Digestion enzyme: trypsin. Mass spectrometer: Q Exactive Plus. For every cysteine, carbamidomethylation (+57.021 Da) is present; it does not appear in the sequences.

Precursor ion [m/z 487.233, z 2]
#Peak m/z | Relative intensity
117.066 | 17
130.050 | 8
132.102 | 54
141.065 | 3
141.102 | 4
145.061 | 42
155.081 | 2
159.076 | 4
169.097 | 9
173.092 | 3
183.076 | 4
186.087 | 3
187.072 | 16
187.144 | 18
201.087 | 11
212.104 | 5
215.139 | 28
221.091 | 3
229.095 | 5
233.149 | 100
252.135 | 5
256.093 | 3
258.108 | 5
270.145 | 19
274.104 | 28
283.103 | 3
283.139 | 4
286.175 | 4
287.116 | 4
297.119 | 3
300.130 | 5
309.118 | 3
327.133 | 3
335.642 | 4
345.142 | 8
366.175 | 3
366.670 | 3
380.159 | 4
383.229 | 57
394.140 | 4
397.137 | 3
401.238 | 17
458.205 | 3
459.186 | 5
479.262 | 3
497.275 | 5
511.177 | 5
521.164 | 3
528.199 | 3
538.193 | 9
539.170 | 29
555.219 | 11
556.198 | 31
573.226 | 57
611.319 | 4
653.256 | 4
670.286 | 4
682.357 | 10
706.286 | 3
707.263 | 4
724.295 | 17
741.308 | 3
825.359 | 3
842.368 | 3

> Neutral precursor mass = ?
972.451 Da, where the mass equals 2 times (m/z − 1.00728).

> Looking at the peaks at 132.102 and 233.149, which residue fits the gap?
Difference 101.047, in line with threonine (T) (residue mass 101.048).

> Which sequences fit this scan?
SGEANNPATL (secure, 99%)

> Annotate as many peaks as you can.
  117.07 a2
  132.10 y1
  141.10 internal-PA-CO
  145.06 b2
  155.08 internal-AT-H2O
  159.08 internal-GE-CO
  169.10 internal-PA
  173.09 internal-AT
  183.08 internal-EA-H2O
  186.09 internal-AN
  187.07 internal-GE
  201.09 internal-EA
  212.10 internal-NP
  215.14 y2-H2O
  229.10 internal-NN
  233.15 y2
  252.14 internal-PAT-H2O
  256.09 b3-H2O
  258.11 internal-GEA
  270.15 internal-PAT
  274.10 b3
  283.14 internal-NPA
  286.18 y3-H2O
  300.13 internal-ANN
  327.13 b4-H2O
  345.14 b4
  383.23 y4-H2O
  401.24 y4
  459.19 b5
  497.28 y5-H2O
  555.22 b6-H2O
  556.20 b6-NH3
  573.23 b6
  611.32 y6-H2O
  653.26 b7-NH3
  670.29 b7
  682.36 y7-H2O
  724.30 b8-NH3
  741.31 b8
  842.37 b9

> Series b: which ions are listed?
b2, b3, b4, b5, b6, b7, b8 and b9.